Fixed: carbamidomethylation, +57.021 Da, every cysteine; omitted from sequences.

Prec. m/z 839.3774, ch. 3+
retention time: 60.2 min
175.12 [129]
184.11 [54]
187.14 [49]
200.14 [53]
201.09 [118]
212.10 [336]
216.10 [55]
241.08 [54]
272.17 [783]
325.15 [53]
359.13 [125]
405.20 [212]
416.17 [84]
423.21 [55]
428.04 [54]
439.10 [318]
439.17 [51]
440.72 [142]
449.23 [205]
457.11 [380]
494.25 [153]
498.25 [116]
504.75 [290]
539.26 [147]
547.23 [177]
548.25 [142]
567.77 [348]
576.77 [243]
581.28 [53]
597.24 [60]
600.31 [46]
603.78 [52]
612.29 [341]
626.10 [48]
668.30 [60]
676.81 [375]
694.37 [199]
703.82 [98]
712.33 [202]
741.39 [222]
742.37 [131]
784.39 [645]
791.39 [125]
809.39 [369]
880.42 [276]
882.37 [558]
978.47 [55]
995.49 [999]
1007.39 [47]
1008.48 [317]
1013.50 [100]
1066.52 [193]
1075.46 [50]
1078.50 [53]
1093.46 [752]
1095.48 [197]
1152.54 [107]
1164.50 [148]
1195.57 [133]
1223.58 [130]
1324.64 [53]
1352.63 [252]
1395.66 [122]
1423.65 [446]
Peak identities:
175.12 → y1 +R
272.17 → y2 +P
439.17 → y3 +S[Phospho]
597.24 → y5 +SA
882.37 → y8 +PST
1093.46 → y10 +PN
547.23 → y10(2+)
1164.50 → y11 +A
423.21 → b3 +REH
494.25 → b4 +A
581.28 → b5 +S
809.39 → b7 +ID
405.20 → b7(2+)
880.42 → b8 +A
440.72 → b8(2+)
1008.48 → b9 +Q
504.75 → b9(2+)
548.25 → b10(2+) +S
1152.54 → b11 +G
576.77 → b11(2+)
1223.58 → b12 +A
612.29 → b12(2+)
1352.63 → b13 +E
676.81 → b13(2+)
1423.65 → b14 +A
712.33 → b14(2+)
600.31 → y6-H3PO4
784.39 → y8-H3PO4
995.49 → y10-H3PO4
1075.46 → y10-H2O
498.25 → y10-H3PO4(2+)
1066.52 → y11-H3PO4
1195.57 → y12-H3PO4
539.26 → b10-H2O(2+)
567.77 → b11-H2O(2+)
603.78 → b12-NH3(2+)
668.30 → b13-NH3(2+)
703.82 → b14-NH3(2+)
1395.66 → a14
184.11 → int(PN-CO)
201.09 → int(AE)
212.10 → int(PN)
216.10 → int(QS)
Proposed sequence: REHASIDAQSGAEAPNPSTSAS[Phospho]PR (95%)
Monoisotopic mass: 2515.1089 Da
Explained intensity: 80%
Bonds covered: 16 of 23
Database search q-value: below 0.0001
Measured neutral mass: 2515.110 Da
Residues the ladder does not order: R1-H3, I6-D7, P15-N16, P17-T19, S20-A21

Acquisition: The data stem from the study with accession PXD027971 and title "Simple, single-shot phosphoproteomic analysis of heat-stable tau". Organisms in this study: Macaca mulatta and Rattus norvegicus. The study develops an antibody-free, single-shot LC-MS/MS method to profile phosphorylation across the whole heat-stable tau protein, first in young versus aged rat frontal cortex and then in rhesus macaque prefrontal cortex. Macaques of different ages, young (<18 years) and aged (>18 years), including an aged animal with known low tau phosphorylation, were analysed. Each sample was run as total lysate and after TiO2 phosphopeptide enrichment, using either DTT or TCEP reduction. The sample: material: dorsolateral prefrontal cortex; time: 28.6 years of age; age group: aged; extract: heat-stable fraction, TiO2 phosphopeptide enrichment. Peptides were produced with trypsin as the protease. Spectra from Q Exactive.